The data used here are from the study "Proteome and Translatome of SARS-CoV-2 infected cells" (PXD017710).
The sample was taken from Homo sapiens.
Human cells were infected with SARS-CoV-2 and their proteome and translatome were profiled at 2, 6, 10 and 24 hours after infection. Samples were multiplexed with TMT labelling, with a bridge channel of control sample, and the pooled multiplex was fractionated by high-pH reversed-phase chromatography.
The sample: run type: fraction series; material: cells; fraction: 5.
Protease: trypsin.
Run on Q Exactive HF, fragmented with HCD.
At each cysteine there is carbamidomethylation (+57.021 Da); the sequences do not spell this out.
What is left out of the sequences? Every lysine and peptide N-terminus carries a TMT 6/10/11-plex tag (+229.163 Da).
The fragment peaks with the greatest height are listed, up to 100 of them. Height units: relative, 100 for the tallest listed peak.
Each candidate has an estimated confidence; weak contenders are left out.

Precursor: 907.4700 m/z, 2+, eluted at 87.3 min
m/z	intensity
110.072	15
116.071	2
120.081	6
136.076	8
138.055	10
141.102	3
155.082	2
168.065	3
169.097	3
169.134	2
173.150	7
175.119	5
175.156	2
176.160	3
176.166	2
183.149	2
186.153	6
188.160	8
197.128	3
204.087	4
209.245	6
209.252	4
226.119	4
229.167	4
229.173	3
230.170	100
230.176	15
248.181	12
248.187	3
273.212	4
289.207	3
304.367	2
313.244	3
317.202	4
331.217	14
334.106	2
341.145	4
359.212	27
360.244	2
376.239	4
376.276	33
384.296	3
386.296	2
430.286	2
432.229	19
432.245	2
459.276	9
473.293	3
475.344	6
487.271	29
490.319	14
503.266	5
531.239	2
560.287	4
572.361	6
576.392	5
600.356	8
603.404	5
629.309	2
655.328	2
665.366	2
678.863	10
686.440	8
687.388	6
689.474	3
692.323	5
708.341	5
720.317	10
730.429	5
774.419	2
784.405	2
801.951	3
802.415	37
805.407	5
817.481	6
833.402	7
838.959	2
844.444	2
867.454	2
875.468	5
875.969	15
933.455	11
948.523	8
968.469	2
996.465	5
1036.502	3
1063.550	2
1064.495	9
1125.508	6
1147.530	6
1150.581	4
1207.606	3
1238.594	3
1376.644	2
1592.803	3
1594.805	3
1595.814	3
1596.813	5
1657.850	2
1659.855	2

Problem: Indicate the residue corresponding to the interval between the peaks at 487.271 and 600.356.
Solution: A difference of 113.085 is observed; it matches leucine or isoleucine (L/I), residue mass 113.084.

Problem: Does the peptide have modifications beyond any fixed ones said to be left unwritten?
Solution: Yes - oxidation on M8.

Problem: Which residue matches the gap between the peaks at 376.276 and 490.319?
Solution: Taking the difference yields 114.043, in agreement with asparagine (N), residue mass 114.043.

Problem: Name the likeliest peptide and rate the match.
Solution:
1. EQLSDMMM[Oxidation]INK (high, 95%)
2. EQLSDMM[Oxidation]MINK (very low, 5%)
Too few site-determining ions to place the modification firmly.

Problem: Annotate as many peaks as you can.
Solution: cleaved tag 230.17, a1 331.22, int(SDM) 334.11, b1 359.21, y1 376.28, a2 459.28, y2-NH3 473.29, b2 487.27, y2 490.32, a3 572.36, b3 600.36, y3 603.40, y9-H2O²⁺ 655.33, y4-CH4SO 686.44, b4 687.39, a5 774.42, b5-H2O 784.41, b5 802.42, y5-CH4SO 817.48, parent-CH4SO²⁺ 875.47, b6 933.46, y6-CH4SO 948.52, a7 1036.50, y7-CH4SO 1063.55, b7 1064.50, b8-CH4SO 1147.53, y8-CH4SO 1150.58

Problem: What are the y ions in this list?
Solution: y1, y2 and y3.

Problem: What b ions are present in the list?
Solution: b1, b2, b3, b4, b5, b6 and b7.

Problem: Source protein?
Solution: Ras GTPase-activating-like protein IQGAP1 (IQGAP1, P46940), residues 943 to 953.